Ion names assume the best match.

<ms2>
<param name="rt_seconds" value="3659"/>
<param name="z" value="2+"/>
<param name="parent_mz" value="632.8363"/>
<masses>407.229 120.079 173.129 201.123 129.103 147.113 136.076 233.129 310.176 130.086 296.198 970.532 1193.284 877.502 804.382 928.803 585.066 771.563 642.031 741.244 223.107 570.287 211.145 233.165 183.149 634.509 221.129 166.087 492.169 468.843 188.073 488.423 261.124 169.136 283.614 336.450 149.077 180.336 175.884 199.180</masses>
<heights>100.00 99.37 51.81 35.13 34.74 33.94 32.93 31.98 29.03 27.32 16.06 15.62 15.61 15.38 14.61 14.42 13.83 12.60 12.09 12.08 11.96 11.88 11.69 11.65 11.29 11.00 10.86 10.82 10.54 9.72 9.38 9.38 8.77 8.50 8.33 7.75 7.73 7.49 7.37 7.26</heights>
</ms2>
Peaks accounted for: 147.113 = y1 | 310.176 = y2 | 407.229 = y3 | 570.287 = y4 | 201.123 = b2 | 129.103 = y1-H2O | 130.086 = y1-NH3 | 296.198 = b3-H2O | 173.129 = a2 | 233.129 = internal YP-CO | 261.124 = internal YP | 120.079 = F immonium | 136.076 = Y immonium
Candidate: LSLFFSYPYK (confidence 99%)
Mods: none; Error: +3.2 ppm; Backbone bonds with an ion: 5 of 9; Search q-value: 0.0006; Protein match: Diguanylate cyclase (TPE_2716, S6A295); Precursor neutral mass: 1263.658 Da

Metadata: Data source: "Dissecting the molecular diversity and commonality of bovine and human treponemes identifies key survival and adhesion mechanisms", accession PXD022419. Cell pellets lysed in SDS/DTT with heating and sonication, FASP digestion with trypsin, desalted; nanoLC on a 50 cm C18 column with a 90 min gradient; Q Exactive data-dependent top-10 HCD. Experimental condition: organism: Treponema pedis; material: cell pellet. The peptides come from proteins digested with trypsin. The measurements were made on Q Exactive.